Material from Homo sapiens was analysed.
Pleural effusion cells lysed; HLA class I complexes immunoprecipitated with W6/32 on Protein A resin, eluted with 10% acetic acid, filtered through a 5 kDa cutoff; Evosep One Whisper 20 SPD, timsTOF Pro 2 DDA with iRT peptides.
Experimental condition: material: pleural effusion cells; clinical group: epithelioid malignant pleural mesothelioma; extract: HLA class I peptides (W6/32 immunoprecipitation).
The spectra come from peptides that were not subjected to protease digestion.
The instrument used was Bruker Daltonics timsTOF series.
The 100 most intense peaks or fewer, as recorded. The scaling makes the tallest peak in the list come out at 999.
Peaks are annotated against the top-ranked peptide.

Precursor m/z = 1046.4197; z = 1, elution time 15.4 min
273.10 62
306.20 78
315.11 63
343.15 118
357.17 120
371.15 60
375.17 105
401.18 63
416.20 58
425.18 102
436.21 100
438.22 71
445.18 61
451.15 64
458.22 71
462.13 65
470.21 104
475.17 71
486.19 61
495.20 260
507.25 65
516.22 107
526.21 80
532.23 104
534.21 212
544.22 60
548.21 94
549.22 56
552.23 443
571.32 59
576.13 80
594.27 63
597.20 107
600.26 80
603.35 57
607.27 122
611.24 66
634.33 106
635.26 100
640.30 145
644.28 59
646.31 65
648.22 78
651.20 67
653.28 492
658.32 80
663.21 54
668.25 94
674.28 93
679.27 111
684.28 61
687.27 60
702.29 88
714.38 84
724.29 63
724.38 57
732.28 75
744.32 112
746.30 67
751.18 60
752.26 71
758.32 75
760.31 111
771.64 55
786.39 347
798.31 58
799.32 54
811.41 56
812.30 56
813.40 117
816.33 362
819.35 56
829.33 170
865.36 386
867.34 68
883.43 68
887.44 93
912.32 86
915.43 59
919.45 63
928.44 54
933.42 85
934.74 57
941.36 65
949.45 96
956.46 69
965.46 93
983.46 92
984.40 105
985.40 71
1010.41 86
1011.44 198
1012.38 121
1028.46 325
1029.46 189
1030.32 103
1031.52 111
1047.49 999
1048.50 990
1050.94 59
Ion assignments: 653.28 (y6), 816.33 (y7), 495.20 (b4), 552.23 (b5), 865.36 (b8), 635.26 (y6-H2O), 798.31 (y7-H2O), 534.21 (b5-H2O), 760.31 (b7-H2O), 371.15 (int. GPES), 799.32 (y7-H2O+i)
Interpretation: TEYTGPESY (near certain)
Modified residues: none
Chemical formula: C46H63N9O19
Monoisotopic mass: 1045.4240 Da
Error: -11.1 ppm
Intensity explained: 21%
Bond coverage: 5 of 8
Observed mass: 1045.412 Da
Order not fixed by the main ion series: T1-E2, P6-S8